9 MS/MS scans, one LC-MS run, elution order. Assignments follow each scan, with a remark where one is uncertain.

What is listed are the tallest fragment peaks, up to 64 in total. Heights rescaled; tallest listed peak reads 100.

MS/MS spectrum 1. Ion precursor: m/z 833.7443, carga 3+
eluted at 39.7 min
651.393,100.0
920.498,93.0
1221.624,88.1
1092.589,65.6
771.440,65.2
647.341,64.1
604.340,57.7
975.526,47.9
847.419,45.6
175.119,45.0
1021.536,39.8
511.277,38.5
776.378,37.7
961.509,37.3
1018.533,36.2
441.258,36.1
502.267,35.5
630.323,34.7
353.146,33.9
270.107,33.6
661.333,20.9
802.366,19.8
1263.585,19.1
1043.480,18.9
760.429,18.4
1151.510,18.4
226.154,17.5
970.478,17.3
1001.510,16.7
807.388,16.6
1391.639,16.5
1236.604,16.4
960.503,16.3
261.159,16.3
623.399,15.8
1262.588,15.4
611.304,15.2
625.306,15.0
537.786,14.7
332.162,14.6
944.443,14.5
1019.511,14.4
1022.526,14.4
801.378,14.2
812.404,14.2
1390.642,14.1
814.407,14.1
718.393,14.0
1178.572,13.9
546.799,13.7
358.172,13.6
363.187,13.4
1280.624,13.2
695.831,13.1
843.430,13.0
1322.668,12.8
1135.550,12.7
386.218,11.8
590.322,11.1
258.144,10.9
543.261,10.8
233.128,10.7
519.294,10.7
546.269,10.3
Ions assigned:
258.144 y2-H2O+
363.187 y3+
543.261 b10++
625.306 y12++
695.831 b13++
776.378 y7+
814.407 b7+
847.419 y8+
960.503 y9+
961.509 y9+ M+1
970.478 b9-H2O+
1178.572 y11+
1390.642 b13+
1391.639 b13+ M+1
Leading candidate: VKADRDESSPYAAM[+15.9949]LAAQDVSEK with an M+2 precursor
How sure: fairly confident, 90%
Other candidates: none
Backbone bonds with an ion: 9 of 22; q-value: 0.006

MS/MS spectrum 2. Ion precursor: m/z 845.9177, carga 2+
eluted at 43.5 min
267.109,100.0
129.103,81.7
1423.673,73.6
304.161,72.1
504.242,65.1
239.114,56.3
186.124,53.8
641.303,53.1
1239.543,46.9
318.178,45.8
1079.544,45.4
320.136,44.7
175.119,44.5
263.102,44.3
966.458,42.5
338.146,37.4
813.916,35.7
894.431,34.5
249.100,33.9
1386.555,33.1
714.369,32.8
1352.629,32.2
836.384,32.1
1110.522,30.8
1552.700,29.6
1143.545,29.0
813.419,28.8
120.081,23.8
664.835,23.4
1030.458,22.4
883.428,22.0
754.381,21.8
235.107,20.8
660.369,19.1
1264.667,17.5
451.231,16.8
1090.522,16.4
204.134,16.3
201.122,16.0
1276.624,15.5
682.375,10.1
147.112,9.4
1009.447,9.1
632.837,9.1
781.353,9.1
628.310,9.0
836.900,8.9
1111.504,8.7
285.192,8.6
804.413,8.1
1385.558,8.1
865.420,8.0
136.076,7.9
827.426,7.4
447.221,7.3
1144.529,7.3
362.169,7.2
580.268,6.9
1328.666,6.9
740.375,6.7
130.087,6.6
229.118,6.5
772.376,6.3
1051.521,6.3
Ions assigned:
120.081 F immonium
129.103 y1-H2O+
130.087 y1-NH3+
147.112 y1+
186.124 y2-H2O+
204.134 y2+
235.107 a2+
263.102 b2+
285.192 internal-VGK
318.178 y4+
362.169 b3+
447.221 y5+
504.242 y6+
632.837 y13-CH4SO++
641.303 y7+
660.369 b6+
664.835 y13++
714.369 y14++
754.381 y8+
772.376 b15++
813.419 prec-CH4SO++
813.916 prec-CH4SO++ M+1
836.900 prec-NH3++
865.420 y9-H2O+
883.428 y9+
966.458 y10-CH4SO+
1030.458 y10+
1079.544 y11-CH4SO+
1143.545 y11+
1264.667 y13-CH4SO+
1328.666 y13+
Leading candidate: FDVGKLM[+15.9949]ELHGEGGGK with an M+1 precursor
How sure: confident, 99%
Other candidates: none
Backbone bonds with an ion: 12 of 15; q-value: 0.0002

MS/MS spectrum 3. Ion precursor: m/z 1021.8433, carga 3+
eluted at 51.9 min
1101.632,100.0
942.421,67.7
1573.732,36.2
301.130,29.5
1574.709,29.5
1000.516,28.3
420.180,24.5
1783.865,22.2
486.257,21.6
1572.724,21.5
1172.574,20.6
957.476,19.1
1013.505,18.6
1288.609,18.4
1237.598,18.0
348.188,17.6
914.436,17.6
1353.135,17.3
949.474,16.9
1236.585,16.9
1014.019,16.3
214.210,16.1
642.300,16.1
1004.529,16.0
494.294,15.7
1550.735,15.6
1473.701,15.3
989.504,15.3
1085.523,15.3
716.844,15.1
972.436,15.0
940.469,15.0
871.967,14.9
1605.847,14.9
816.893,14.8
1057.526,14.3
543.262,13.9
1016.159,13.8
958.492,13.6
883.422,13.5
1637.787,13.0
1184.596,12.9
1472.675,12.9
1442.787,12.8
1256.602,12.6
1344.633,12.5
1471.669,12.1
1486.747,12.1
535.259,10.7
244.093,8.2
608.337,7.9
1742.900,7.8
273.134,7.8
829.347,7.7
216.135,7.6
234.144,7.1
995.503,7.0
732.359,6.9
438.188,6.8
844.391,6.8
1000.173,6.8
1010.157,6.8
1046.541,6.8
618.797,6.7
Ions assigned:
244.093 b2+
535.259 y4+
543.262 b10++
618.797 y10++
732.359 y13++
844.391 b8+
883.422 y16++
957.476 b19++
972.436 b9+
989.504 y18++
1000.173 prec-CH4SO+++
1000.516 prec-CH4SO+++ M+1
1057.526 a10+
1085.523 b10+
1184.596 b11+
1236.585 y10+
1237.598 y10+ M+1
1486.747 y14-CH4SO+
1550.735 y14+
1637.787 y15+
Leading candidate: DQGTGKEQQIVIQSSGGLSKDEIENM[+15.9949]VR with an M+1 precursor
How sure: fairly confident, 90%
Other candidates: none
Backbone bonds with an ion: 12 of 27; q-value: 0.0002

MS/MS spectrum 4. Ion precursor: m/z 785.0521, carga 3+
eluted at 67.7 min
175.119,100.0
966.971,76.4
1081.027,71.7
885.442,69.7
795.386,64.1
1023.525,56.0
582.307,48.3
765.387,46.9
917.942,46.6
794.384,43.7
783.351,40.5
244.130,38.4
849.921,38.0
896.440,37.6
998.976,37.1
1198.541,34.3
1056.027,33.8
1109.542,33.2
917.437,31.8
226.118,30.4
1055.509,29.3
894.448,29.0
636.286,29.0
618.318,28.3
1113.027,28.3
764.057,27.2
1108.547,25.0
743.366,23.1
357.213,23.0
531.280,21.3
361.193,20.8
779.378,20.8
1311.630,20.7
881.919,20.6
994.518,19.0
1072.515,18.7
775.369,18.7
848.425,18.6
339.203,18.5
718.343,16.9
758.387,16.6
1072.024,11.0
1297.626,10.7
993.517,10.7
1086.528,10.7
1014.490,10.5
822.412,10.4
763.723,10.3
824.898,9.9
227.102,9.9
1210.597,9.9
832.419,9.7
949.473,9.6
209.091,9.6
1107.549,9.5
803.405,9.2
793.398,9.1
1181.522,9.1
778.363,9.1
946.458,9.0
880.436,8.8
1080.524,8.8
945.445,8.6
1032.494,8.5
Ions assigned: -
Leading candidate: unknown

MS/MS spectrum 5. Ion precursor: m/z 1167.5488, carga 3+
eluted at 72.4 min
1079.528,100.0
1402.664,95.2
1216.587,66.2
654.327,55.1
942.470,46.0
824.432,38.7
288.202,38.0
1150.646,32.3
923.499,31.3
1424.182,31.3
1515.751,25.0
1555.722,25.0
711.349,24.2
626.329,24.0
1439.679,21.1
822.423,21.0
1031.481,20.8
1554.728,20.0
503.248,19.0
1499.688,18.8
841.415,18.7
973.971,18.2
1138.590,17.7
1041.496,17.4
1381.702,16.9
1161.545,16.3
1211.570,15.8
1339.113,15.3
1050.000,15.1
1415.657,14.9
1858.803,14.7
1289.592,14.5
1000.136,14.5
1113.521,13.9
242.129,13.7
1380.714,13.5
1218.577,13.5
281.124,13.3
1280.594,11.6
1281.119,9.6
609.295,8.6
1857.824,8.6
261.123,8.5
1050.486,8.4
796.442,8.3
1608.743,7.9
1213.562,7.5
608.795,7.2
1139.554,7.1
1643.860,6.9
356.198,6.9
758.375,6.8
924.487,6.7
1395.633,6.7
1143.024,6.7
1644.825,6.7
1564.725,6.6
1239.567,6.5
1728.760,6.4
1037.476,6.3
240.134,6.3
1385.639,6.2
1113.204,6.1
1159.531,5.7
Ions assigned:
261.123 b2+
288.202 y2+
356.198 b3-H2O+
503.248 b4+
608.795 y9++
609.295 y9++ M+1
758.375 y11++
822.423 y12++
841.415 y6+
942.470 y7+
1041.496 b17-NH3++
1050.000 b17++
1079.528 y8+
1113.204 y26+++
1143.024 b18++
1161.545 prec-H2O+++
1211.570 b19++
1216.587 y9+
1385.639 y10-NH3+
1395.633 b22-NH3++
1402.664 y10+
1499.688 y23++
1515.751 y11+
1555.722 y24-NH3++
1643.860 y12+
1728.760 b14+
1857.824 b15+
Leading candidate: YPIEH[+57.0215]GIVTNWDDMEKIWHHTFYNELR
How sure: doubtful, 25%
Other candidates: none

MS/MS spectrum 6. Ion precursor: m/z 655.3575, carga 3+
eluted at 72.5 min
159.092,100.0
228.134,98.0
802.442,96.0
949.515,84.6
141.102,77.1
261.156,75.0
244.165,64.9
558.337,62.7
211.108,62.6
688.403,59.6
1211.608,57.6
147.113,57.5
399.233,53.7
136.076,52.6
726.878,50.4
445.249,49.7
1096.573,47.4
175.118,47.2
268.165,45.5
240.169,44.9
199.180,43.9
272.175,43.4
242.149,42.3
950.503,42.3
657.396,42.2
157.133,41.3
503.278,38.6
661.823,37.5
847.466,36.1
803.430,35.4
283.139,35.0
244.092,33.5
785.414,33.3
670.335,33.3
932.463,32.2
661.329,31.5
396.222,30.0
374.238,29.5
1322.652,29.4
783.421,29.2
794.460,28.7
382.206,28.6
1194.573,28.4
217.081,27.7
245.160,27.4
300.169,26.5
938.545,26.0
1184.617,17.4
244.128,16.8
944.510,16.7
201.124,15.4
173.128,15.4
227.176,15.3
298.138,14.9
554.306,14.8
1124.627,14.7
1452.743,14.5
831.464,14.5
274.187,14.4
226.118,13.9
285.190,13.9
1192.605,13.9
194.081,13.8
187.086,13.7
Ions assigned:
147.113 y1+
199.180 internal-LL-CO
211.108 b2-NH3+
227.176 internal-LL
228.134 b2+
242.149 internal-LQ
244.092 internal-QD
244.128 y2-NH3+
261.156 y2+
285.190 internal-K[+43.0058]L
300.169 internal-QK[+43.0058]
374.238 y3+
382.206 b3-NH3+
399.233 b3+
503.278 y4+
661.329 y11-H2O++
661.823 y11-NH3++
670.335 y11++
688.403 y6+
726.878 y12++
783.421 y13++
785.414 y7-NH3+
802.442 y7+
949.515 y8+
1096.573 y9+
1194.573 y10-NH3+
1211.608 y10+
1322.652 y11-NH3+
1452.743 y12+
Leading candidate: VQK[+43.0058]LLQDFFNGKELNK
How sure: fairly confident, 90%
Other candidates: none
Backbone bonds with an ion: 13 of 15

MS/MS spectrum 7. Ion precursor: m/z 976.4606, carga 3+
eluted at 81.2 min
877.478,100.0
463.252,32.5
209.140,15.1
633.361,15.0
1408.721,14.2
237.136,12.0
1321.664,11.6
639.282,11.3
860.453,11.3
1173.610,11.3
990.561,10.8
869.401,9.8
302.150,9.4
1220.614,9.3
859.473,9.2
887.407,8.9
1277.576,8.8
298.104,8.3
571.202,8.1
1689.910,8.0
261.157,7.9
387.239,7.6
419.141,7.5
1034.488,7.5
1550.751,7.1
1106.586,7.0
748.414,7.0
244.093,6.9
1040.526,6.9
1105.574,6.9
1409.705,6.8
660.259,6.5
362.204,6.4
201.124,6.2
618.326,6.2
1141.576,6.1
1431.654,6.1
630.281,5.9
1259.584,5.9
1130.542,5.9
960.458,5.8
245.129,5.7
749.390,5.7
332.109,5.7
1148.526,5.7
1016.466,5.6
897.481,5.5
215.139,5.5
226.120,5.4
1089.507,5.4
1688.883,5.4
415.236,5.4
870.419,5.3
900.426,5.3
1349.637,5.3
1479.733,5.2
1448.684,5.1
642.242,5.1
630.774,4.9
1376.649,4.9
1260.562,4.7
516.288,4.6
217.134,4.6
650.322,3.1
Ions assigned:
215.139 internal-IT
217.134 internal-PF-CO
244.093 internal-NE
245.129 internal-PF
261.157 y2+
298.104 b3-H2O+
302.150 internal-PFG
332.109 internal-TDD
362.204 y3+
415.236 internal-IPFG
419.141 internal-STDD
463.252 y4+
571.202 b6-H2O+
630.281 b12-H2O++
630.774 b12-NH3++
633.361 y6+
639.282 b12++
642.242 b7-H2O+
660.259 b7+
859.473 y8-H2O+
860.453 y8-NH3+
869.401 b9-H2O+
877.478 y8+
887.407 b9+
990.561 y9+
1016.466 b10-H2O+
1034.488 b10+
1105.574 y10+
1106.586 y10+ M+1
1148.526 b11+
1220.614 y11+
1260.562 b12-NH3+
1277.576 b12+
1321.664 y12+
1376.649 b13+
1408.721 y13+
1479.733 y14+
1550.751 y15+
Leading candidate: EADSDAAKVFNEVAASTDDIPFGITTNK with an M+1 precursor
How sure: fairly confident, 90%
Other candidates: none
Backbone bonds with an ion: 17 of 27; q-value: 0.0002

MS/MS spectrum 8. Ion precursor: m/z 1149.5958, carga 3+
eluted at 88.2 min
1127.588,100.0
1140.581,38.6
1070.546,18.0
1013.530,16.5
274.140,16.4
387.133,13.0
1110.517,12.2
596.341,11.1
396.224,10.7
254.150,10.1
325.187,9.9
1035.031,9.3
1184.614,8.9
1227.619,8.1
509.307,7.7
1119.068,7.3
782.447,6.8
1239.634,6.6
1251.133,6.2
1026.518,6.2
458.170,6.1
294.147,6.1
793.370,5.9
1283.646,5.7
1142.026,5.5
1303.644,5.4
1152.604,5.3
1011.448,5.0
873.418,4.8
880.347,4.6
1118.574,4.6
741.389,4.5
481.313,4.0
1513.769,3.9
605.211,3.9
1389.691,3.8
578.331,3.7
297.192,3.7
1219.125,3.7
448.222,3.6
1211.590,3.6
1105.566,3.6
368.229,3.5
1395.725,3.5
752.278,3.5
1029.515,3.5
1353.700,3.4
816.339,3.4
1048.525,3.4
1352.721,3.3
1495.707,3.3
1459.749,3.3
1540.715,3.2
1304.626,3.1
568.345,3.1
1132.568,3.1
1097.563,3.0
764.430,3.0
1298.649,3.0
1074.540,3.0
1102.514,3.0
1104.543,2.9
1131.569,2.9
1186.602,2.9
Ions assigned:
274.140 y3+
294.147 a3+
764.430 y9-H2O+
782.447 y9+
793.370 b7+
1011.448 b9+
1048.525 b21++
1104.543 b22-NH3++
1110.517 b10+
1459.749 b29++
1540.715 b16+
Leading candidate: YGTEDKVSMVSTGGGASLELLEGK[+43.0058]VLPGVAALSPA
How sure: tentative, 40%
Other candidates: none

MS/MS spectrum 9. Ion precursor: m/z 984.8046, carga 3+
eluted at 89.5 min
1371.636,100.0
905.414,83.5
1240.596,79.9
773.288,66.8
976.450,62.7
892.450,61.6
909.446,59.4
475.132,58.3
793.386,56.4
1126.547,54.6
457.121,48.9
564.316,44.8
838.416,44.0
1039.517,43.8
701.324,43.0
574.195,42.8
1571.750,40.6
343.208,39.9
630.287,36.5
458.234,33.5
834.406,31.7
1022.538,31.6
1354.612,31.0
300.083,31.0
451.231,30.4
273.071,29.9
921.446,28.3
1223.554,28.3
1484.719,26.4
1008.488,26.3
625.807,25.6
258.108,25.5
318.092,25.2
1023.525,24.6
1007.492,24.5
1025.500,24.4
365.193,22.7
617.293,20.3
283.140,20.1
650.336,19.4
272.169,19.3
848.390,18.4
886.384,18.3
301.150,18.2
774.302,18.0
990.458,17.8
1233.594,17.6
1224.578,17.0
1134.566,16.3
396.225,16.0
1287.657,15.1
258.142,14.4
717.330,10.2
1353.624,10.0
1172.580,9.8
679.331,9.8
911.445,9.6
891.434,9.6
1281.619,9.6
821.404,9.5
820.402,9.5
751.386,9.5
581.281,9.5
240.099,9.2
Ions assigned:
258.142 internal-TGV
365.193 b3+
451.231 y3+
564.316 y4+
581.281 b11-H2O++
617.293 b12-NH3++
625.807 b12++
679.331 y5+
717.330 b7-H2O+
793.386 y6+
834.406 b8+
848.390 b16-NH3++
892.450 y7+
905.414 b17-NH3++
921.446 b9+
990.458 b10-H2O+
1007.492 y17-H2O++
1008.488 b10+
1039.517 y8+
1126.547 y9+
1223.554 y10-NH3+
1233.594 b12-NH3+
1240.596 y10+
1353.624 y11-H2O+
1354.612 y11-NH3+
1371.636 y11+
1484.719 y12+
1571.750 y13+
Leading candidate: QVHPDTGVSSK[+43.0058]AMSIMNSFVNDIFER
How sure: fairly confident, 90%
Other candidates: none
Backbone bonds with an ion: 16 of 25; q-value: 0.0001

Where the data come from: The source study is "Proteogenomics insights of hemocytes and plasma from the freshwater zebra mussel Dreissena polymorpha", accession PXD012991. The sample derives from Dreissena polymorpha. The digest was prepared with trypsin. These spectra were measured on Q Exactive.